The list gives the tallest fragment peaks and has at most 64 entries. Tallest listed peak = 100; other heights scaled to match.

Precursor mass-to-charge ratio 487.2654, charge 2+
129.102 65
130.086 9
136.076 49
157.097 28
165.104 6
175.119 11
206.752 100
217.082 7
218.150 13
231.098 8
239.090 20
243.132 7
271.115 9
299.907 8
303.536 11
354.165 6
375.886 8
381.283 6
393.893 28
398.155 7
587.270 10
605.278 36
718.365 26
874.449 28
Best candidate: VGVLEEEAK (99%)
Chemical formula: C42H72N10O16
Precursor mass error: +3.6 ppm
Bonds covered: 5 of 8
From protein: Riboflavin-specific deaminase (PF0062, Q8U4L9)
Position in protein: 127-135
Measured neutral mass: 972.516 Da
Order taken from the database: A8-K9
Annotation:
129.102 65 a2
130.086 9 y1-NH3
136.076 49 ?
157.097 28 b2
165.104 6 ?
175.119 11 ?
206.752 100 ?
217.082 7 ?
218.150 13 y2
231.098 8 ?
239.090 20 ?
243.132 7 LE internal
271.115 9 ?
299.907 8 ?
303.536 11 ?
354.165 6 ?
375.886 8 ?
381.283 6 ?
393.893 28 ?
398.155 7 ?
587.270 10 y5-H2O
605.278 36 y5
718.365 26 y6
874.449 28 y8

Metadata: Source species: Pyrococcus furiosus. Conditions of this sample: material: His-tag affinity eluate from cell lysate; genotype: His-tagged rpoD (RNA polymerase subunit D); treatment: pulldown bait: His-tagged RNA polymerase; time: 12 hours growth; medium: half-strength SME with yeast extract, peptone, pyruvate; setting: 95 °C, anaerobic. The sample was digested using trypsin. Spectra were acquired on Q Exactive HF.